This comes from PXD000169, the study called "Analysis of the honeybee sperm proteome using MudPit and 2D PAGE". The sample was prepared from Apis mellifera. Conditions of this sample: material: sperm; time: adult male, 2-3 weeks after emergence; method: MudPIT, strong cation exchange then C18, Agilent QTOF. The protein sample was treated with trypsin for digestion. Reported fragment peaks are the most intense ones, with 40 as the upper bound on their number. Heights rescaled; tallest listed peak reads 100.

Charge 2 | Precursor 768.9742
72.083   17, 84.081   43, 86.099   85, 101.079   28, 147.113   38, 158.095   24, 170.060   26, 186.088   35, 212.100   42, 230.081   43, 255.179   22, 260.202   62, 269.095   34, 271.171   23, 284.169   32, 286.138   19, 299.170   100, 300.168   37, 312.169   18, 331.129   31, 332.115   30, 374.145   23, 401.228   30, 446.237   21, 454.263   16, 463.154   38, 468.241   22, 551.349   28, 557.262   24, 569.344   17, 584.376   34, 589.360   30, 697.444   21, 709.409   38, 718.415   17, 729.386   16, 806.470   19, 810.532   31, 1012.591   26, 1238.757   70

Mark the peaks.
y1 +K = 147.113, y2 +I = 260.202, y5 +PNI = 584.376, y6 +L = 697.444, y7 +L = 810.532, y9 +SD = 1012.591, y11 +IL = 1238.757, b2 +NA = 186.088, b3 +I = 299.170, b7-H2O = 709.409, a2 = 158.095, a3 = 271.171, immonium K-NH3 = 84.081, b3 M+1 = 300.168

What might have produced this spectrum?
- NAIILSDLLPNIIK (prob. 99%)

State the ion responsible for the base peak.
The ion b3 gives the peak at m/z 299.170; it corresponds to the first 3 residues (NAI), charge 1+.